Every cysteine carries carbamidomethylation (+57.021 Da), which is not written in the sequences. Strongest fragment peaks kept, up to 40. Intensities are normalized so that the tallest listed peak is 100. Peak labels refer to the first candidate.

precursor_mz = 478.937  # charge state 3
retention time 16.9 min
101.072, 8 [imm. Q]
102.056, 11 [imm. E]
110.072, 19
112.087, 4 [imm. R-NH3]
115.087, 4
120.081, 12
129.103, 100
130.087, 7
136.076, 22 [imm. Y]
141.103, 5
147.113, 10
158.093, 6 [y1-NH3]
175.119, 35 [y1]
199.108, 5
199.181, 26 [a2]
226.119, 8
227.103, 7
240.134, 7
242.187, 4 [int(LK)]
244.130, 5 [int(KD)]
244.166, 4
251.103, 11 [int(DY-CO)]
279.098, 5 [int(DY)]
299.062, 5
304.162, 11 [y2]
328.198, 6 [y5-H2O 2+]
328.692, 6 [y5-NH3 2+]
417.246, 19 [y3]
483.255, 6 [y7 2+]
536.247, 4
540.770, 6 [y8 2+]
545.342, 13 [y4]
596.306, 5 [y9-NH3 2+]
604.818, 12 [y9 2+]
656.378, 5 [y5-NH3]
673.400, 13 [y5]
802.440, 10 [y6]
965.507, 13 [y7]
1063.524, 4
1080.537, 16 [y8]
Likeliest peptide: LLKDYEQKIER
Certainty: 0.99
Modifications: none
Share of listed intensity explained: 58%
Bonds covered: 9 of 10
Protein match: Nesprin-2 (SYNE2, Q8WXH0)
Location: 1018-1028
Protein's organism: Homo sapiens
Neutral mass: 1433.789 Da

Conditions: Sample: Homo sapiens. Recorded for this sample: material: peripheral blood mononuclear cells; treatment: untreated control; extract: nuclear proteins; method: Q Exactive LC-MS/MS. Enzymatic digestion was performed using trypsin. Which fragmentation method? HCD.